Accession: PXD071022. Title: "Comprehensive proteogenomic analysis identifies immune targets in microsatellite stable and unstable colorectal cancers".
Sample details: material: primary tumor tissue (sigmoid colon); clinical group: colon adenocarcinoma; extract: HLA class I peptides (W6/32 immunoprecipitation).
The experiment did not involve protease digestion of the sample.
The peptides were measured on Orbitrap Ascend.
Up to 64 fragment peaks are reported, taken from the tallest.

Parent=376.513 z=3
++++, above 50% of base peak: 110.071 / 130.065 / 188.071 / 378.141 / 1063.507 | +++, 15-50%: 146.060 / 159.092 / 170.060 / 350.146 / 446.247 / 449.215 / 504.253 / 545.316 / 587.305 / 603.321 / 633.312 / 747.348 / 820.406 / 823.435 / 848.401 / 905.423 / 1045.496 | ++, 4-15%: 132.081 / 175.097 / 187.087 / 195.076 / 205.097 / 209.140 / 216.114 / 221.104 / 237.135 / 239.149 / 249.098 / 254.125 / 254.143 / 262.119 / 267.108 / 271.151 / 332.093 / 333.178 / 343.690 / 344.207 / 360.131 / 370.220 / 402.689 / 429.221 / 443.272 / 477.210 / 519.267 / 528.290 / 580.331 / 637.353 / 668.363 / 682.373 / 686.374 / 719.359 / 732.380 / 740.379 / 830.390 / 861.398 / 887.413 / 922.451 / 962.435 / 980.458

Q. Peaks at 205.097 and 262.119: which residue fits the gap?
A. The spacing of 57.022 matches glycine (G), whose residue mass is 57.021.

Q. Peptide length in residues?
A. 9 amino acid residues.

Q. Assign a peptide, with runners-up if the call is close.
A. EEHVNRTGW
Est. probability: 0.98

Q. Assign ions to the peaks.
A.
immonium H	110.071
immonium W	159.092
y1-H2O	187.087
y1	205.097
y2	262.119
int(VNR)	370.220
b3-H2O	378.141
int(NRTG)	429.221
b4-H2O	477.210
y4	519.267
y5	633.312
y6	732.380
b6-H2O	747.348
b7-H2O	848.401
b8-H2O	905.423

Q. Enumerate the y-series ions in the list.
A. y1, y2, y4, y5 and y6.

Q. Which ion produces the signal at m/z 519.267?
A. The ion observed at m/z 519.267 is y4. It represents the last 4 residues (RTGW), charge 1+.

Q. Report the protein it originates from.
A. KAT8 regulatory NSL complex subunit 3 (KANSL3, Q9P2N6), residues 124 to 132.